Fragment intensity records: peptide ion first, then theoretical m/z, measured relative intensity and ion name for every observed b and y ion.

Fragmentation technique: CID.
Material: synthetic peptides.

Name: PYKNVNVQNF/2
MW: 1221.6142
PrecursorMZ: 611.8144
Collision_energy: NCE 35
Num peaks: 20
261.123 17 b2
280.129 38 y2
389.218 21 b3
408.188 42 y3
472.253 11 b8++
481.756 5 y8++
503.261 21 b4
507.256 22 y4
529.275 47 b9++
563.288 5 y9++
602.330 66 b5
621.299 10 y5
716.373 40 b6
720.367 5 y6
815.441 100 b7
834.410 12 y7
943.500 83 b8
962.505 34 y8
1057.542 3 b9
1125.569 8 y9

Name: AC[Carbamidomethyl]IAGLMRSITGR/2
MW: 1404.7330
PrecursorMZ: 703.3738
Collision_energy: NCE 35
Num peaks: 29
232.075 76 b2
333.188 21 y3
345.159 61 b3
410.727 13 y7++
416.196 21 b4
437.225 5 b8++
446.272 29 y4
467.269 13 y8++
473.218 18 b5
480.741 5 b9++
495.779 37 y9++
531.298 55 y10++
533.304 100 y5
537.283 13 b10++
586.302 34 b6
587.840 37 y11++
616.318 32 b12++
667.855 84 y12++
689.405 42 y6
717.342 16 b7
820.446 32 y7
873.443 58 b8
933.530 18 y8
960.475 26 b9
990.551 21 y9
1061.588 16 y10
1073.559 47 b10
1174.672 34 y11
1231.629 66 b12

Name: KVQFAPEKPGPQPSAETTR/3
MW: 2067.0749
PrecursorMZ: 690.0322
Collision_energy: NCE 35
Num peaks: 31
228.171 5 b2
276.167 3 y2
356.229 5 b3
377.214 5 y3
381.193 3 y7++
493.749 4 y9++
503.298 3 b4
506.257 1 y4
570.786 38 y11++
574.335 29 b5
577.294 2 y5
634.833 12 y12++
654.359 5 b12++
664.326 3 y6
699.355 2 y13++
747.881 100 y14++
761.379 33 y7
783.400 44 y15++
800.430 6 b7
846.441 4 b16++
856.934 52 y16++
889.437 1 y8
896.965 2 b17++
920.963 40 y17++
928.525 11 b8
947.489 1 b18++
970.497 37 y18++
986.490 3 y9
1043.512 5 y10
1082.599 2 b10
1140.564 26 y11

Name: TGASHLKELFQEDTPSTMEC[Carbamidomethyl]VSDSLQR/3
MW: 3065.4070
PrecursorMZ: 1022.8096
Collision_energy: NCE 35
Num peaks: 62
303.178 2 y2
353.180 2 y6++
412.717 2 b8++
416.262 5 y3
454.204 7 b5
469.259 2 b9++
482.729 2 y8++
503.294 37 y4
542.793 2 b10++
547.251 1 y9++
567.289 20 b6
606.822 7 b11++
612.771 2 y10++
618.321 17 y5
663.295 6 y11++
671.344 17 b12++
695.383 7 b7
705.353 83 y6
706.811 29 y12++
728.857 52 b13++
755.337 100 y13++
779.381 69 b14++
804.421 31 y7
805.861 33 y14++
824.426 13 b8
827.907 9 b15++
863.375 6 y15++
871.423 19 b16++
921.947 19 b17++
927.896 13 y16++
937.510 38 b9
964.452 69 y8
987.467 65 b18++
991.925 63 y17++
1051.989 43 b19++
1065.459 13 y18++
1084.579 28 b10
1093.494 60 y9
1122.001 8 y19++
1132.004 23 b20++
1181.538 60 b21++
1186.523 5 y20++
1212.637 21 b11
1224.535 54 y10
1250.570 10 y21++
1282.568 36 b23++
1307.112 5 y22++
1325.582 29 y11
1341.680 13 b12
1375.642 6 y23++
1382.626 15 b25++
1412.615 17 y12
1419.158 3 y24++
1446.655 22 b26++
1456.707 22 b13
1483.187 3 y26++
1509.667 98 y13
1557.754 53 b14
1610.715 14 y14
1725.742 7 y15
1741.839 3 b16
1854.784 4 y16

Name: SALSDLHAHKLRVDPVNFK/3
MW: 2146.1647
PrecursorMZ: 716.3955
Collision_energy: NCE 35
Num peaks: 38
254.150 2 y4++
272.160 2 b3
294.181 3 y2
359.193 2 b4
360.190 2 y6++
362.685 1 b7++
398.203 4 b8++
408.224 6 y3
474.219 7 b5
487.775 5 y8++
507.293 4 y4
530.780 5 b10++
544.317 6 y9++
587.304 15 b6
604.345 66 y5
608.364 8 y10++
665.373 13 b12++
676.893 25 y11++
719.372 1 y6
724.362 4 b7
772.421 100 b14++
780.942 29 y13++
795.400 15 b8
818.441 8 y7
820.947 12 b15++
837.484 35 y14++
870.481 16 b16++
894.997 10 y15++
927.503 37 b17++
932.458 12 b9
938.513 45 y16++
974.542 8 y8
995.055 20 y17++
1001.037 21 b18++
1060.553 7 b10
1087.626 1 y9
1173.637 4 b11
1215.721 2 y10

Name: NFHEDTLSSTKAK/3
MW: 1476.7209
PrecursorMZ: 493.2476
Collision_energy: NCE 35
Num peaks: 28
147.113 1 y1
218.150 3 y2
262.119 7 b2
267.666 4 y5++
311.182 24 y6++
346.245 4 y3
367.724 7 y7++
372.651 6 b6++
399.178 4 b3
418.248 17 y8++
429.193 8 b7++
447.293 14 y4
472.709 9 b8++
475.761 20 y9++
516.225 3 b9++
528.220 2 b4
534.325 39 y5
540.283 12 y10++
608.812 93 y11++
621.357 100 y6
630.796 2 b11++
643.247 13 b5
666.315 8 b12++
682.346 7 y12++
734.441 3 y7
744.295 38 b6
857.379 12 b7
944.411 1 b8

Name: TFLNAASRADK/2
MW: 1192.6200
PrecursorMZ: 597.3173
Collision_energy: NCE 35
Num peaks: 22
249.123 48 b2
262.140 7 y2
333.177 6 y3
359.696 2 y7++
362.207 11 b3
416.717 19 y8++
431.233 6 b8++
473.259 93 y9++
476.250 7 b4
489.278 10 y4
524.265 3 b10++
547.287 45 b5
576.310 41 y5
618.325 2 b6
647.347 73 y6
705.357 3 b7
718.384 62 y7
832.427 100 y8
861.458 11 b8
932.495 14 b9
945.511 62 y9
1047.522 47 b10

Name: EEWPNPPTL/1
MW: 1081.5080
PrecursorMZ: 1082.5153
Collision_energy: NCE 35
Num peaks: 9
330.202 2 y3
427.255 100 y4
541.298 2 y5
542.225 1 b4
638.351 86 y6
656.267 2 b5
753.320 5 b6
824.430 34 y7
951.421 12 b8